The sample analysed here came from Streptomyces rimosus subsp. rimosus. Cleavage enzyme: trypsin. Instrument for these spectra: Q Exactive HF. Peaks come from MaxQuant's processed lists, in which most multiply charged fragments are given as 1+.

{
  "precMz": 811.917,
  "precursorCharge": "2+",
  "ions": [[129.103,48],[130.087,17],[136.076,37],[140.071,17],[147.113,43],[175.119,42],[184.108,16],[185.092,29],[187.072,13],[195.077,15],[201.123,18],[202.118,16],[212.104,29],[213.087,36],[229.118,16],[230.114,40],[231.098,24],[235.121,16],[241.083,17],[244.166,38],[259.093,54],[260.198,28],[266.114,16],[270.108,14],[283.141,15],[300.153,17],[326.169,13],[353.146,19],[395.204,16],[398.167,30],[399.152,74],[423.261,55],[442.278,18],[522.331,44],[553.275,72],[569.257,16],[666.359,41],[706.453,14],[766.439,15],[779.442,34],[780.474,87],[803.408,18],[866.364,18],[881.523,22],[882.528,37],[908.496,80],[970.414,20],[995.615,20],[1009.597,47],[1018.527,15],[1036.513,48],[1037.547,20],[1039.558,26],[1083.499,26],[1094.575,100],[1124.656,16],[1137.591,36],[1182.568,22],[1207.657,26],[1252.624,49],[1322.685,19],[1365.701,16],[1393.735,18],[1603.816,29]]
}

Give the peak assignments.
{"147.113": "y1 +K", "260.198": "y2 +L", "423.261": "y3 +Y", "522.331": "y4 +V", "706.453": "y6 +AI", "1037.547": "y9 +ESD", "1094.575": "y10 +G", "1207.657": "y11 +L", "1322.685": "y12 +D", "1393.735": "y13 +A", "230.114": "b2 +QT", "129.103": "y1-H2O", "130.087": "y1-NH3", "212.104": "b2-H2O", "213.087": "b2-NH3", "283.141": "b3-H2O", "398.167": "b4-H2O", "399.152": "b4-NH3", "569.257": "b6-NH3", "970.414": "b10-H2O", "1083.499": "b11-H2O", "1182.568": "b12-H2O", "202.118": "a2", "803.408": "prec-NH3²⁺", "187.072": "int. AD", "201.123": "int. DL-CO", "229.118": "int. DL", "300.153": "int. ADL", "136.076": "immonium Y"}

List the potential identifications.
{"QTADLGESDAIVYLK": "99%"}

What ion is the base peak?
Peak at m/z 1094.575, assigned y10: the last 10 residues (GESDAIVYLK), charge 1+.

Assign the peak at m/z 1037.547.
At m/z 1037.547: y9, corresponding to the last 9 residues (ESDAIVYLK), charge 1+.

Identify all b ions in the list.
b2.